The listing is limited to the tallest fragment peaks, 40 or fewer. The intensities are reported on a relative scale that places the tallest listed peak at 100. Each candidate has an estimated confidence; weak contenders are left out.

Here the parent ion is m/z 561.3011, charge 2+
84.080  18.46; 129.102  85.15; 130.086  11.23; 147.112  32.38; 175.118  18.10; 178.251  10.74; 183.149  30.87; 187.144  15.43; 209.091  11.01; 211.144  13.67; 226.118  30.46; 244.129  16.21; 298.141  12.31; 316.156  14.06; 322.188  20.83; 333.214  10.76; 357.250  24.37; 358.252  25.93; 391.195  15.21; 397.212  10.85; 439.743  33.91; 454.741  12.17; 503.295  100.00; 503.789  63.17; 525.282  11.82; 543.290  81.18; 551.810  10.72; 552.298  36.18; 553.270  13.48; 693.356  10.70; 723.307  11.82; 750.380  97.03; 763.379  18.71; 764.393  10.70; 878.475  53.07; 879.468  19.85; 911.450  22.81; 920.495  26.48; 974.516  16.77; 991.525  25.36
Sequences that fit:
1. DKKGELEFR (99%)
PTMs: none
Chemical formula: C49H80N14O16
Theoretical neutral mass: 1120.5877 Da
Mass error: -0.0 ppm
Intensity explained: 36%
Precursor neutral mass: 1120.588 Da
Order not fixed by the main ion series: E5-E7
Fragment ions: 84.080 (imm. K-NH3), 175.118 (y1), 226.118 (b2-H2O), 244.129 (b2), 322.188 (y2), 439.743 (y7++), 503.789 (y8++), 552.298 (precursor-H2O++), 693.356 (y5), 750.380 (y6), 878.475 (y7)

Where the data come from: The sample: organism: Saccharomyces cerevisiae. Enzyme used for proteolysis: trypsin. The fragments were produced by HCD.